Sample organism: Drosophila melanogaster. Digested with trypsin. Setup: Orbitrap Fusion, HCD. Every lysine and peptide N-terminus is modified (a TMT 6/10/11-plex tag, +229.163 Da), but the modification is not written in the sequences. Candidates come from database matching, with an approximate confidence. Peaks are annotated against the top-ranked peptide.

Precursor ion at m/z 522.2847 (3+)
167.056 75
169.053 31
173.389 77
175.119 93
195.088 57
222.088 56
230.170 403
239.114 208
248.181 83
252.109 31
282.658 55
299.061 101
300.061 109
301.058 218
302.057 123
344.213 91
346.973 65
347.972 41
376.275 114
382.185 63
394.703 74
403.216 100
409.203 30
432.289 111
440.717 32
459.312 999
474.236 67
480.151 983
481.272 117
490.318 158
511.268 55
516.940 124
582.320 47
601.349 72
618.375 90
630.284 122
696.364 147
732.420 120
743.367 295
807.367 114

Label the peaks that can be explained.
* 376.28 = y1
* 490.32 = y2
* 618.38 = y3
* 732.42 = y4
* 344.21 = b1
* 481.27 = b2
* 582.32 = b3
* 696.36 = b4
* 474.24 = b6^2
* 601.35 = y3-NH3
* 282.66 = b3-H2O^2
* 230.17 = whole tag

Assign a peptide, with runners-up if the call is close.
NHTNHNQNK
How sure: 0.99